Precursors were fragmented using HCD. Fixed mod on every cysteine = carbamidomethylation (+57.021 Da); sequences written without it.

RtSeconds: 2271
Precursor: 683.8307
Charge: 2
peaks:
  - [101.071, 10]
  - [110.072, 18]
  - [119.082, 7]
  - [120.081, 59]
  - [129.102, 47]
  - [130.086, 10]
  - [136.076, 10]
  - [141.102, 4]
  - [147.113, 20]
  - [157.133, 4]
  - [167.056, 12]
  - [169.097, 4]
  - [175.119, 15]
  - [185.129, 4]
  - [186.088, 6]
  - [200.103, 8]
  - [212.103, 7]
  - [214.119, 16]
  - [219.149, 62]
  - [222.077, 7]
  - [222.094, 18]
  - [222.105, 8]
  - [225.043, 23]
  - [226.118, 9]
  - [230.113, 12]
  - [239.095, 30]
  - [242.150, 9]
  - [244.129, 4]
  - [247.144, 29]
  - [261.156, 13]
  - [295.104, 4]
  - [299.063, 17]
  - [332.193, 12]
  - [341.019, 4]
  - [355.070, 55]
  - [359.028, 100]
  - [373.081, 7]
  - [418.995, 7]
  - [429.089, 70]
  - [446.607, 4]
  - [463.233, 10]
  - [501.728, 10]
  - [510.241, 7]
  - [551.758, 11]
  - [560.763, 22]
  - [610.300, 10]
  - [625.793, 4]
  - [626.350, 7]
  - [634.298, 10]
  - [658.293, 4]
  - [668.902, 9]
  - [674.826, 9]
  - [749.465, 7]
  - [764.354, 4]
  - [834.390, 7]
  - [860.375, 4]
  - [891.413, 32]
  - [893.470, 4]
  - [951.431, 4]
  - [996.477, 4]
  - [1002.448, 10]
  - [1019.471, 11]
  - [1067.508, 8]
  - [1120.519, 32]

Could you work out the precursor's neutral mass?
Using (m/z − 1.00728) × 2, the mass is 1365.647 Da.

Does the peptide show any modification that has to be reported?
The answer is no.

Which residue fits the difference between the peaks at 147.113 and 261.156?
Subtraction gives 114.043, which matches the residue mass of asparagine (N) (114.043).

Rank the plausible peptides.
- VFTQGSHFMANK - 99%

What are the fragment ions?
  101.071 Imm-Q
  110.072 Imm-H
  120.081 Imm-F
  129.102 y1-H2O+
  130.086 y1-NH3+
  147.113 y1+
  186.088 QG internal
  212.103 TQ-H2O internal
  219.149 a2+
  230.113 TQ internal
  244.129 y2-NH3+
  247.144 b2+
  261.156 y2+
  332.193 y3+
  463.233 y4+
  501.728 y9-NH3++
  510.241 y9++
  551.758 y10-H2O++
  560.763 y10++
  610.300 y5+
  634.298 y11++
  674.826 precursor-H2O++
  834.390 y7+
  891.413 y8+
  1002.448 y9-NH3+
  1019.471 y9+
  1120.519 y10+

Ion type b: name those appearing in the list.
b2.